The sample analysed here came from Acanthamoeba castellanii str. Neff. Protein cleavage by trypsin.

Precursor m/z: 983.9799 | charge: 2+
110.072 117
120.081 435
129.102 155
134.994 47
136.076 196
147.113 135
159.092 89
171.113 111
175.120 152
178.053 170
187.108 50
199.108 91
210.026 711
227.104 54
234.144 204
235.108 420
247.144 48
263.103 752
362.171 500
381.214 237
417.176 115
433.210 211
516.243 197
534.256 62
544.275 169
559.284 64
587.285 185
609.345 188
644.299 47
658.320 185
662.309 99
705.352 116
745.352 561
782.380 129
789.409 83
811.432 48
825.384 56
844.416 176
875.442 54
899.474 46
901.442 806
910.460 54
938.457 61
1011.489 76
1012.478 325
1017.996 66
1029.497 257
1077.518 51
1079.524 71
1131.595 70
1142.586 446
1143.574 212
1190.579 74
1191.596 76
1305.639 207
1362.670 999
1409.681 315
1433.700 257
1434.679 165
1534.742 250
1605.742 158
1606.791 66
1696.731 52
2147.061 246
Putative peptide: DFVATAGYLQGVSNYFSK
How sure: 0.99
Chemical formula: C91H131N21O28
Error: -1.0 ppm
Matched intensity: 69%
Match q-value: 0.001
Protein match: Choice-of-anchor A domain-containing protein (ACA1_164810, L8GRM4)
Species: Acanthamoeba castellanii
Residues the ladder does not order: D1-F2
Interpreted peaks: 1362.670 -> y12, 901.442 -> y8, 263.103 -> b2, 745.352 -> y6, 362.171 -> b3, 1142.586 -> y10, 120.081 -> imm F, 235.108 -> a2, 1012.478 -> y9-17, 1433.700 -> y13, 1029.497 -> y9, 1534.742 -> y14, 381.214 -> y3, 433.210 -> b4, 1305.639 -> y11, 234.144 -> y2, 516.243 -> b5-18, 136.076 -> imm Y, 658.320 -> y5, 587.285 -> b6-18, 844.416 -> y7, 544.275 -> y4, 129.102 -> y1-18, 147.113 -> y1, 171.113 -> int. VA, 662.309 -> b7, 1011.489 -> y9-18, 534.256 -> b5, 938.457 -> b9, 825.384 -> b8, 187.108 -> int. VS, 247.144 -> int. FV, 644.299 -> b7-18